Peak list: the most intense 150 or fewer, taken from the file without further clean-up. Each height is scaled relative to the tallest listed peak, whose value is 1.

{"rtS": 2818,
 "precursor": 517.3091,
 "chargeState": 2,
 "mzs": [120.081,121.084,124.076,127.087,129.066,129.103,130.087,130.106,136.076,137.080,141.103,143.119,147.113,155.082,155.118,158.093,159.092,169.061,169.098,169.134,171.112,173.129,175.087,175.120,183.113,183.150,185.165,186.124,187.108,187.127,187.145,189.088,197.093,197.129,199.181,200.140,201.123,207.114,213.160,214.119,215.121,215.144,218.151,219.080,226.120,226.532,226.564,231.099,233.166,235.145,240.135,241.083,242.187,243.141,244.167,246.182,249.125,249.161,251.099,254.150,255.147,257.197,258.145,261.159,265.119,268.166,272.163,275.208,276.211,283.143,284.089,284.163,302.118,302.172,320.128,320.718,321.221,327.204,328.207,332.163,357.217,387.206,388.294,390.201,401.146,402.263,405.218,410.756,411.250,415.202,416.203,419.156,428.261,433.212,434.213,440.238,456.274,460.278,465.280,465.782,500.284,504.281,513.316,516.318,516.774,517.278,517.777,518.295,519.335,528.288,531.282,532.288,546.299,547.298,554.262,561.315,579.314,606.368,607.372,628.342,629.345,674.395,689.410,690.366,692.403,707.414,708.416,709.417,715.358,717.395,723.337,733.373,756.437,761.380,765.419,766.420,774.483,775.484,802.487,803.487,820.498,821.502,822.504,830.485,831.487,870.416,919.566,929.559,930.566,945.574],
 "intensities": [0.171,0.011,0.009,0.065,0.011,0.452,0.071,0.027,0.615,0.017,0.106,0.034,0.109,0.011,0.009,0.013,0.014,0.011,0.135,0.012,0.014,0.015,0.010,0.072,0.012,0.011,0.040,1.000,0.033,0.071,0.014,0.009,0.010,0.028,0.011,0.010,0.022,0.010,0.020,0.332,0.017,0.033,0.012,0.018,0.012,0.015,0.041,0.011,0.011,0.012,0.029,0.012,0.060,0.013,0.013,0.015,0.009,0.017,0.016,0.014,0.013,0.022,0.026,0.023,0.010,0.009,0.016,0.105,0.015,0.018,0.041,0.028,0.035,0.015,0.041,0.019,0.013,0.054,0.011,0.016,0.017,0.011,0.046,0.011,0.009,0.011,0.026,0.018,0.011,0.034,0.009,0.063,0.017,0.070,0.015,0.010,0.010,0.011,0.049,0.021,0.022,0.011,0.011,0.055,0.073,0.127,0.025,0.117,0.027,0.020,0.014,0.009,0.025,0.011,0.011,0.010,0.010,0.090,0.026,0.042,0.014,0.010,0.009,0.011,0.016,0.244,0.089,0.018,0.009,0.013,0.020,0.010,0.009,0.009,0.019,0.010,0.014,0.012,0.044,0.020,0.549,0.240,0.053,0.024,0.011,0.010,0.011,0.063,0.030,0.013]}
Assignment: NVLTSMLKK
Confidence in the match: 0.99
Mods: none
Formula: C45H84N12O13S
Monoisotopic mass: 1032.6002 Da
Error: +3.4 ppm
Explained intensity: 56%
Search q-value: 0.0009
Protein: Malonyl CoA-acyl carrier protein transacylase (Ferpe_0888, H9UBV7)
Residues: 271-279
Organism: Fervidobacterium pennivorans
Observed mass: 1032.604 Da
Order taken from the database: none
Annotation: a2 (186.124); y7 (820.498); y1-H2O (129.103); b2 (214.119); y6 (707.414); y7 13C (821.502); y1 (147.113); y2 (275.208); y5 (606.368); y6 13C (708.416); a2 13C (187.127); y1-NH3 (130.087); int(LTSM) (433.212); int(LK) (242.187); b3 (327.204); y7 13C2 (822.504); y3 (388.294); y7-H2O (802.487); int(TSM) (320.128); int(VL-CO) (185.165); int(TSM-H2O) (302.118); int(LTS-H2O) (284.163); y4 (519.335); y1-H2O 13C (130.106); y5 13C (607.372); y2-H2O (257.197); y7-H2O 13C (803.487); int(VL) (213.160); int(SM) (219.080); y7²⁺ (410.756); y6 13C2 (709.417); b2 13C (215.121); int(SML) (332.163); int(LTS) (302.172); int(LTSM) 13C (434.213); y2 13C (276.211); y8 (919.566); b3 13C (328.207); b2-NH3 (197.093); y6-H2O (689.410); int(TS) (189.088)

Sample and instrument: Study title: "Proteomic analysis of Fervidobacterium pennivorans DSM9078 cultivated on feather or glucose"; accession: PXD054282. Material from Fervidobacterium pennivorans DSM 9078 was analysed. The study asks which enzymes the thermophilic anaerobe Fervidobacterium pennivorans DSM 9078 uses to degrade chicken feather keratin. Cells were grown with feather or glucose as the sole carbon source, and both the cellular proteome and the exoproteome were analysed by label-free shotgun proteomics. Conditions of this sample: strain: DSM 9078; genome: CP003260. Cleaved with trypsin. Mass spectrometer: Orbitrap Exploris 480.